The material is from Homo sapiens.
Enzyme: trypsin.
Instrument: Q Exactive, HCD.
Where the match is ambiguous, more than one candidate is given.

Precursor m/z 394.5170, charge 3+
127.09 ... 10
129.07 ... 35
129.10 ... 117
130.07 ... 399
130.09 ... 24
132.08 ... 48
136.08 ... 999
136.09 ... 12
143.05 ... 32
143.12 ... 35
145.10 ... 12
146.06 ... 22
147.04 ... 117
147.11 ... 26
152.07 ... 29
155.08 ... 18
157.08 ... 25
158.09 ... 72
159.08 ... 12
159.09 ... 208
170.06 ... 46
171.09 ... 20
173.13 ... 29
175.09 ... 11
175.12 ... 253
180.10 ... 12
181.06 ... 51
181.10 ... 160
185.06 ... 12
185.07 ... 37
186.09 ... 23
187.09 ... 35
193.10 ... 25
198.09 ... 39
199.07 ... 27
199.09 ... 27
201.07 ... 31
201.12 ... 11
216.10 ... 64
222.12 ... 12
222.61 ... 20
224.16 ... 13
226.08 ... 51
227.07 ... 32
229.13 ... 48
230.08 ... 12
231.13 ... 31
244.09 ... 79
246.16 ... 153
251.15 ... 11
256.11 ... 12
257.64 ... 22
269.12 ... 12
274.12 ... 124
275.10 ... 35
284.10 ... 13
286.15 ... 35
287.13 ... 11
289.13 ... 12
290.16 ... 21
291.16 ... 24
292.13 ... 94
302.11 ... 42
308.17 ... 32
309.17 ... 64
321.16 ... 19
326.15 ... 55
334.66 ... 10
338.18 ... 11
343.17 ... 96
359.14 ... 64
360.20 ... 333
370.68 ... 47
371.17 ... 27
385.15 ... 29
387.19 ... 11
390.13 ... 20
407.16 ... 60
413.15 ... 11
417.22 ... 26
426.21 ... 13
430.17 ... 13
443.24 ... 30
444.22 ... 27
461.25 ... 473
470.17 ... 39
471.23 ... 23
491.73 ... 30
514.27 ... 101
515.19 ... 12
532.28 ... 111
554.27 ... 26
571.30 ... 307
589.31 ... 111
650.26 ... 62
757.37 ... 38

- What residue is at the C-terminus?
  R (arginine).

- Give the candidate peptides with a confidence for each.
  YQDWGATNAR (99%)

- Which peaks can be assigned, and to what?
  y1 = 175.12, y2 = 246.16, y3 = 360.20, y4 = 461.25, y4²⁺ = 231.13, y5 = 532.28, y6 = 589.31, b2 = 292.13, b3 = 407.16, b5 = 650.26, y1-NH3 = 158.09, y2-NH3 = 229.13, y3-NH3 = 343.17, y4-H2O = 443.24, y4-NH3 = 444.22, y4-H2O²⁺ = 222.12, y4-NH3²⁺ = 222.61, y5-H2O = 514.27, y5-H2O²⁺ = 257.64, y6-H2O = 571.30, y6-H2O²⁺ = 286.15, y7-H2O = 757.37, b2-H2O = 274.12, b2-NH3 = 275.10, b3-NH3 = 390.13, int. GA = 129.07, int. NA = 186.09, int. TN-H2O = 198.09, int. TN = 216.10, int. QD = 244.09, int. ATN-H2O = 269.12, int. ATN = 287.13, int. DW = 302.11, int. DWG = 359.14, int. QDW = 430.17, imm(Y) = 136.08, imm(W) = 159.09

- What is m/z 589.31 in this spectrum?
  You are looking at y6 at m/z 589.31, which corresponds to the last 6 residues (GATNAR), charge 1+.